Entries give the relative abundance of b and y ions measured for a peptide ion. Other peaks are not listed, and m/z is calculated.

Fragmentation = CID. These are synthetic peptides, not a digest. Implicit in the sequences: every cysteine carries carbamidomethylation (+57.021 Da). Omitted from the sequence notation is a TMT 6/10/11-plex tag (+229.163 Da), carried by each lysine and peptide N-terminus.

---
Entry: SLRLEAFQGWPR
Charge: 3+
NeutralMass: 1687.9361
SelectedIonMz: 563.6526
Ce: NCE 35
masses: [175.119, 272.172, 293.697, 317.202, 350.239, 395.703, 414.761, 430.286, 431.222, 450.279, 458.251, 515.273, 523.813, 552.285, 586.387, 587.843, 616.353, 643.331, 686.878, 699.471, 709.393, 757.919, 790.399, 861.437, 990.479, 1046.620, 1103.563, 1231.700, 1417.779]
heights: [5, 12, 22, 5, 5, 3, 47, 7, 4, 8, 9, 37, 11, 5, 1, 17, 74, 22, 6, 4, 100, 19, 20, 25, 5, 1, 7, 7, 1]
label: ["y1", "y2", "b3++", "b1", "b4++", "y6++", "b5++", "b2", "y7++", "b6++", "y3", "y4", "b7++", "y9++", "b3", "b8++", "b9++", "y5", "y11++", "b4", "b10++", "b11++", "y6", "y7", "y8", "b7", "y9", "b9", "b10"]

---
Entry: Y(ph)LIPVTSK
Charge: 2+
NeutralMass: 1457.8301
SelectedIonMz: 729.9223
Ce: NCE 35
masses: [376.276, 463.308, 473.200, 564.355, 586.284, 663.424, 699.368, 760.477, 873.561, 895.489, 986.645]
heights: [6, 9, 11, 15, 27, 3, 76, 100, 10, 9, 8]
label: ["y1", "y2", "b1", "y3", "b2", "y4", "b3", "y5", "y6", "b5", "y7"]

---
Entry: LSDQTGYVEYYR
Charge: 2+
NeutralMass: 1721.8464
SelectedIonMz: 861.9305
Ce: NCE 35
masses: [343.254, 430.286, 475.224, 501.246, 545.313, 630.288, 673.372, 690.807, 729.357, 774.419, 831.441, 892.420, 949.441, 994.504, 1050.489, 1093.573, 1178.548, 1222.615, 1293.575, 1380.607, 1385.679, 1548.742]
heights: [13, 12, 4, 28, 100, 8, 10, 2, 6, 3, 55, 5, 15, 30, 14, 21, 73, 47, 5, 30, 10, 11]
label: ["b1", "b2", "y7++", "y3", "b3", "y4", "b4", "y11++", "y5", "b5", "b6", "y6", "y7", "b7", "y8", "b8", "y9", "b9", "y10", "y11", "b10", "b11"]

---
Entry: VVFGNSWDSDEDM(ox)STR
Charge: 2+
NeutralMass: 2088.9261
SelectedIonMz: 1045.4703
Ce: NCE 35
masses: [329.239, 363.199, 428.307, 510.234, 575.375, 625.261, 632.397, 672.754, 746.440, 754.304, 833.472, 869.331, 956.363, 1019.551, 1071.390, 1134.578, 1221.610, 1257.469, 1336.637, 1344.501, 1458.544, 1465.680, 1515.565, 1580.707, 1662.634, 1727.742, 1761.702, 1915.822]
heights: [13, 2, 26, 18, 20, 5, 9, 4, 13, 29, 11, 3, 57, 10, 6, 100, 4, 6, 52, 7, 4, 11, 13, 51, 13, 2, 12, 2]
label: ["b1", "y3", "b2", "y4", "b3", "y5", "b4", "y11++", "b5", "y6", "b6", "y7", "y8", "b7", "y9", "b8", "b9", "y10", "b10", "y11", "y12", "b11", "y13", "b12", "y14", "b13", "y15", "b15"]

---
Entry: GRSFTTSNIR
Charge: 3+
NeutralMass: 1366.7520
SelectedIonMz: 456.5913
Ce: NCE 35
masses: [175.119, 222.150, 287.192, 288.203, 295.666, 339.200, 346.190, 389.724, 402.246, 419.725, 440.248, 443.293, 483.764, 489.278, 540.785, 590.326, 597.327, 677.393, 691.373, 838.442, 925.474, 1080.564, 1081.575]
heights: [14, 11, 4, 7, 4, 7, 4, 5, 14, 9, 51, 7, 4, 21, 100, 30, 37, 2, 11, 5, 4, 4, 2]
label: ["y1", "b2++", "b1", "y2", "y5++", "b4++", "y6++", "b5++", "y3", "y7++", "b6++", "b2", "b7++", "y4", "b8++", "y5", "b9++", "b4", "y6", "y7", "y8", "b8", "y9"]

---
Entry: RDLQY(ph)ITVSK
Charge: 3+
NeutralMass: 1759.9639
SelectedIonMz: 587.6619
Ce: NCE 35
masses: [193.639, 251.153, 307.695, 371.724, 376.276, 386.271, 463.308, 493.239, 501.298, 510.272, 549.781, 562.376, 574.302, 600.305, 614.382, 630.844, 649.839, 663.424, 693.355, 742.441, 776.508, 1019.538, 1098.555]
heights: [2, 9, 7, 29, 23, 2, 59, 100, 12, 1, 33, 46, 3, 19, 4, 3, 12, 50, 9, 2, 12, 6, 2]
label: ["b1++", "b2++", "b3++", "b4++", "y1", "b1", "y2", "b5++", "b2", "y6++", "b6++", "y3", "y7++", "b7++", "b3", "y8++", "b8++", "y4", "b9++", "b4", "y5", "y6", "b6"]

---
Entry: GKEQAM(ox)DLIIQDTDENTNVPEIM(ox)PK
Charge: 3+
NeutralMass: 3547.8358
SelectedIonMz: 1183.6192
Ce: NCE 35
masses: [376.276, 473.328, 480.275, 486.798, 529.810, 560.315, 617.829, 620.364, 644.450, 674.371, 730.913, 733.448, 773.492, 787.455, 816.411, 851.484, 862.491, 901.551, 908.998, 924.448, 959.543, 972.588, 988.478, 1017.035, 1045.020, 1058.612, 1081.556, 1119.623, 1138.578, 1158.104, 1172.655, 1189.102, 1234.650, 1246.123, 1273.702, 1295.657, 1324.653, 1344.184, 1347.734, 1387.745, 1388.683, 1408.705, 1460.818, 1465.247, 1516.788, 1538.765, 1573.902, 1587.291, 1631.815, 1701.961, 1732.862, 1816.988, 1847.889, 1975.948]
heights: [6, 15, 2, 1, 2, 1, 9, 6, 2, 5, 8, 3, 3, 6, 2, 5, 2, 2, 16, 1, 58, 3, 2, 17, 2, 6, 6, 23, 16, 2, 2, 2, 4, 27, 10, 100, 1, 2, 3, 4, 2, 7, 6, 15, 4, 15, 4, 1, 1, 2, 2, 2, 2, 1]
label: ["y1", "y2", "y6++", "b5++", "y7++", "b6++", "b7++", "y3", "b2", "b8++", "b9++", "y4", "b3", "b10++", "y12++", "b11++", "y5", "b4", "b12++", "y14++", "y6", "b5", "y15++", "b14++", "y16++", "y7", "b15++", "b6", "b16++", "y18++", "y8", "b17++", "b7", "b18++", "y9", "b19++", "y21++", "b20++", "b8", "y10", "y22++", "b21++", "b9", "b22++", "y11", "b23++", "b10", "b24++", "y12", "b11", "y13", "b12", "y14", "y15"]

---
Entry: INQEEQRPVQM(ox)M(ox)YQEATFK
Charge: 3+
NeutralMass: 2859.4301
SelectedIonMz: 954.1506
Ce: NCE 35
masses: [695.429, 843.441, 1009.505, 1259.599]
heights: [50, 100, 100, 50]
label: ["y4", "b5", "y14++", "y18++"]

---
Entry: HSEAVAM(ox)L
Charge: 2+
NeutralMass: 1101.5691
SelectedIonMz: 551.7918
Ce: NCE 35
masses: [279.137, 327.674, 350.174, 377.208, 412.727, 449.243, 454.261, 486.245, 520.280, 583.304, 654.341, 753.409, 824.446]
heights: [9, 3, 11, 6, 27, 3, 5, 100, 34, 3, 8, 30, 22]
label: ["y2", "b4++", "y3", "b5++", "b6++", "y4", "b2", "b7++", "y5", "b3", "b4", "b5", "b6"]

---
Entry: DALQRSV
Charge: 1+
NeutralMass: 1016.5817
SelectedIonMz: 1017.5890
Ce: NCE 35
masses: [345.197, 416.234, 489.278, 529.318, 602.362, 657.377, 673.399, 813.478, 900.510]
heights: [1, 2, 2, 2, 1, 5, 100, 10, 5]
label: ["b1", "b2", "y4", "b3", "y5", "b4", "y6", "b5", "b6"]

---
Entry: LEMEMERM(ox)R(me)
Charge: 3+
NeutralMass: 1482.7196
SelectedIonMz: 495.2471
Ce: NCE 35
masses: [189.135, 246.639, 336.170, 343.254, 376.681, 441.202, 472.297, 506.722, 571.244, 574.786, 603.337, 621.314, 648.303, 732.380, 863.420, 992.463]
heights: [17, 25, 13, 8, 76, 2, 71, 39, 5, 22, 31, 2, 34, 100, 6, 19]
label: ["y1", "y3++", "y2", "b1", "y5++", "y6++", "b2", "y7++", "y8++", "b7++", "b3", "y4", "b8++", "b4", "b5", "b6"]

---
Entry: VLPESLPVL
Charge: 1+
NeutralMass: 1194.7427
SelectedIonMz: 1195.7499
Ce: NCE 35
masses: [442.323, 668.418, 754.435, 755.450, 867.519, 868.534, 965.587, 1064.655]
heights: [20, 15, 11, 45, 8, 100, 5, 30]
label: ["b2", "b4", "y7", "b5", "y8", "b6", "b7", "b8"]

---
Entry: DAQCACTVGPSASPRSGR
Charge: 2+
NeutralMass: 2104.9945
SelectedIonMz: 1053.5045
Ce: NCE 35
masses: [345.197, 416.234, 544.293, 704.323, 775.361, 881.410, 914.480, 935.391, 966.449, 971.502, 1036.439, 1135.507, 1192.529, 1447.651, 1534.683, 1931.890]
heights: [1, 1, 2, 1, 1, 100, 2, 2, 3, 2, 6, 4, 2, 1, 2, 1]
label: ["b1", "b2", "b3", "b4", "b5", "y17++", "y9", "b6", "b17++", "y10", "b7", "b8", "b9", "b12", "b13", "b17"]

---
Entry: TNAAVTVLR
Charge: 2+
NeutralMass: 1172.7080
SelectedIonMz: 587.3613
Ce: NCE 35
masses: [175.119, 288.203, 294.197, 331.218, 365.235, 387.271, 445.261, 488.319, 516.298, 658.425, 686.403, 729.462, 787.451, 843.505, 886.520, 999.604]
heights: [34, 12, 7, 25, 2, 13, 22, 40, 83, 43, 100, 37, 71, 77, 82, 98]
label: ["y1", "y2", "y5++", "b1", "y7++", "y3", "b2", "y4", "b3", "y6", "b5", "y7", "b6", "y8", "b7", "b8"]